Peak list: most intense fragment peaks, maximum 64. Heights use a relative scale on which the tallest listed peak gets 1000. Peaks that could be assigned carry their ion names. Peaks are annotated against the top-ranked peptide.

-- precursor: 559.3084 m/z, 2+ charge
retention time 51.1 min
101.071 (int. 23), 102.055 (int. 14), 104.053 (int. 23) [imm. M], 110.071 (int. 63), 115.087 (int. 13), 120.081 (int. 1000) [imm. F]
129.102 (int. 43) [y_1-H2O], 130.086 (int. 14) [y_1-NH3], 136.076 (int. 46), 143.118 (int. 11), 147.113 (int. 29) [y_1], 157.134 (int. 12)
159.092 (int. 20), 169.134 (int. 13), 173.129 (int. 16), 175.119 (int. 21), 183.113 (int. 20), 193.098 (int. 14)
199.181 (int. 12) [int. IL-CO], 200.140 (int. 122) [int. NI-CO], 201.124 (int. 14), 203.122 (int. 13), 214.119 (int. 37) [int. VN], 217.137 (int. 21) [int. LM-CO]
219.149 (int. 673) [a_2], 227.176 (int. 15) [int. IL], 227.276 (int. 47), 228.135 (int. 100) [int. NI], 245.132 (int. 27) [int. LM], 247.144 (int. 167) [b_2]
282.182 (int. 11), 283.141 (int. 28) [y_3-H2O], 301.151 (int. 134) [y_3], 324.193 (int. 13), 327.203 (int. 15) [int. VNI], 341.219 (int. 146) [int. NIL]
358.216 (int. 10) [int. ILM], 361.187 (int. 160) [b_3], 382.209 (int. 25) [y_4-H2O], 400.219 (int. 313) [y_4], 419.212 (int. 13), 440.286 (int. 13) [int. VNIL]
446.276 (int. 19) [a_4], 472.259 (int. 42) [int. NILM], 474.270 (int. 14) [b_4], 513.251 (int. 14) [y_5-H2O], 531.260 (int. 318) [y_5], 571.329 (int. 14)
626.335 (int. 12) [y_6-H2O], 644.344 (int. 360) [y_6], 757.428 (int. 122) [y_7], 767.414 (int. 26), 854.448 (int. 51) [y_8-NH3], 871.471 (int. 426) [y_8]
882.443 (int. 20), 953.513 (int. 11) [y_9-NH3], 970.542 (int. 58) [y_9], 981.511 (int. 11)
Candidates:
- FVNILMVD[Dehydrated]GK: 0.90
Formula: C52H84N12O13S
Theoretical neutral mass: 1116.6002 Da
Precursor error: +1.9 ppm
Explained intensity: 91%
Bonds covered: 8 of 9
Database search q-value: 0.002
Precursor neutral mass: 1116.602 Da
Residues whose order the peaks leave open: D8-G9

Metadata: The proteins were cleaved with trypsin. MS/MS fragmentation: HCD.